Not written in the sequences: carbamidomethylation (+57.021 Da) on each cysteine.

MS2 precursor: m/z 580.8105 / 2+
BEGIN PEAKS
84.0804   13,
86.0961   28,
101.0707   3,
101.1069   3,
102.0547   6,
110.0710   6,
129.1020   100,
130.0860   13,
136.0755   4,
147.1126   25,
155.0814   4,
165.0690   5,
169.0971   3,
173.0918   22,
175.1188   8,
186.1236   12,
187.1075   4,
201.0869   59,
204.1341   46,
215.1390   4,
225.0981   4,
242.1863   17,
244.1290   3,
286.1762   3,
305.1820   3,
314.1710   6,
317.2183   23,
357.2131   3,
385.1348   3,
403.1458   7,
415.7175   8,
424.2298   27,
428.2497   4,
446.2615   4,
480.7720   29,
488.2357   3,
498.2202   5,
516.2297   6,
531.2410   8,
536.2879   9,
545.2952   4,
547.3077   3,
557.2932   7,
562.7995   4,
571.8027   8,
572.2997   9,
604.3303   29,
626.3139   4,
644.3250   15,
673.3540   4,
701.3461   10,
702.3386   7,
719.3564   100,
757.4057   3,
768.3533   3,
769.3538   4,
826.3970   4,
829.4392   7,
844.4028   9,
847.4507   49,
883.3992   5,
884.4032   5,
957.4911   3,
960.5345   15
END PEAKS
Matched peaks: 147.1126 = y1, 204.1341 = y2, 317.2183 = y3, 446.2615 = y4, 547.3077 = y5, 604.3303 = y6, 719.3564 = y7, 847.4507 = y8, 424.2298 = y8²⁺, 960.5345 = y9, 480.7720 = y9²⁺, 545.2952 = y10²⁺, 201.0869 = b2, 314.1710 = b3, 557.2932 = b5, 844.4028 = b8, 957.4911 = b9, 129.1020 = y1-H2O, 130.0860 = y1-NH3, 186.1236 = y2-H2O, 187.1075 = y2-NH3, 428.2497 = y4-H2O, 701.3461 = y7-H2O, 829.4392 = y8-H2O, 415.7175 = y8-NH3²⁺, 536.2879 = y10-H2O²⁺, 826.3970 = b8-H2O, 173.0918 = a2, 286.1762 = a3, 571.8027 = parent-H2O²⁺, 572.2997 = parent-NH3²⁺, 242.1863 = internal-IK, 244.1290 = internal-KN(deam), 357.2131 = internal-IKN(deam), 403.1458 = internal-N(deam)GTE, 84.0804 = K-NH3 immonium, 86.0961 = L/I immonium, 101.1069 = K immonium, 102.0547 = E immonium
Call: AEIKN(deam)GTELGK
P(correct): 0.99
Lower-ranked matches: none in contention
Modified residues: deamidation on N5
Explained intensity: 85%
Taxon: Prevotella intermedia
Observed mass: 1159.606 Da
Residues whose order the peaks leave open: none

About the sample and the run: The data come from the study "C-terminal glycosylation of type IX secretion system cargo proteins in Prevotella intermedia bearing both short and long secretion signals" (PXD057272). Sample organism: Prevotella intermedia ATCC 25611 = DSM 20706. Experimental condition: strain: ATCC 25611; medium: brain-heart infusion and tryptic soy broth with hemin, vitamin K and cysteine; time: 24 h growth. For digestion, trypsin was used. Recorded on Orbitrap Fusion Lumos.